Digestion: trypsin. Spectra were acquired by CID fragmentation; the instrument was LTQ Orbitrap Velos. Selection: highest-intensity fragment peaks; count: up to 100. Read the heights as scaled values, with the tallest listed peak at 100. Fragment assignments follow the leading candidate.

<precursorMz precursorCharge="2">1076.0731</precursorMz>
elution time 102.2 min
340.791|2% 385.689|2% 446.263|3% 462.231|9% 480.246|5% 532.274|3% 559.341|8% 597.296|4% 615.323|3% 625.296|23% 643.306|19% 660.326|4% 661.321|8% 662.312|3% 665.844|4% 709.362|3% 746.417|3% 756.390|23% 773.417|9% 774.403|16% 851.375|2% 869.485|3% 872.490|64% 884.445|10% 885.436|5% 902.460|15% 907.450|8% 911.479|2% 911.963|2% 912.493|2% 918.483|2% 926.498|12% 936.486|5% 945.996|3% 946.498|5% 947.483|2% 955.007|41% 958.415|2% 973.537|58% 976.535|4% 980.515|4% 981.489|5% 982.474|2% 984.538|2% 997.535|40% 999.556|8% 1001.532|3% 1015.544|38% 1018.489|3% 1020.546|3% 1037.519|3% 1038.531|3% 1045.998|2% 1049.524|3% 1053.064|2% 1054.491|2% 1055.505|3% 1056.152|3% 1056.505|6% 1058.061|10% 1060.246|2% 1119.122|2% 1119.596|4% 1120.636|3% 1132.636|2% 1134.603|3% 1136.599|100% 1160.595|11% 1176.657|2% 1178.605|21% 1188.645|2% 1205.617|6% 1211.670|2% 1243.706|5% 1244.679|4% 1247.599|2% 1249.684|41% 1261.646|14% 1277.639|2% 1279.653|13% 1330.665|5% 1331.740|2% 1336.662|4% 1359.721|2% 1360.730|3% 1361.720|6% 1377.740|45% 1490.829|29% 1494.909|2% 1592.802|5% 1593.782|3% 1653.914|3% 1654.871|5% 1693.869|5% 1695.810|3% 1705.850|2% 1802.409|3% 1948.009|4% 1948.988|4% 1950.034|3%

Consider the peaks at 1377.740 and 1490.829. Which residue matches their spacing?
The spacing of 113.089 matches leucine or isoleucine (L/I), whose residue mass is 113.084.

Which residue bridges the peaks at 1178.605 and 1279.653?
Gap of 101.048 observed, consistent with residue mass 101.048 for threonine (T).

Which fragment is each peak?
446.263 y4 | 480.246 b5-H2O | 559.341 y5 | 643.306 b6-H2O | 661.321 b6 | 756.390 b7-H2O | 774.403 b7 | 872.490 y8 | 884.445 b8-H2O | 885.436 b8-NH3 | 902.460 b8 | 926.498 y16^2 | 945.996 y17-H2O^2 | 946.498 y17-NH3^2 | 955.007 y17^2 | 973.537 y9 | 997.535 b9-H2O | 1015.544 b9 | 1136.599 y10 | 1160.595 b10-H2O | 1178.605 b10 | 1249.684 y11 | 1261.646 b11-H2O | 1279.653 b11 | 1359.721 y12-H2O | 1360.730 y12-H2O+i | 1377.740 y12 | 1490.829 y13 | 1592.802 b14 | 1948.009 b17

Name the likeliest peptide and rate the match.
EIGPTYLQIYTPCILEIGK
Confidence in the match: very high

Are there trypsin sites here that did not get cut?
Missed sites: 0.

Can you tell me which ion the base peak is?
The peak at m/z 1136.599 comes from y10, that is, the last 10 residues (YTPCILEIGK), charge 1+.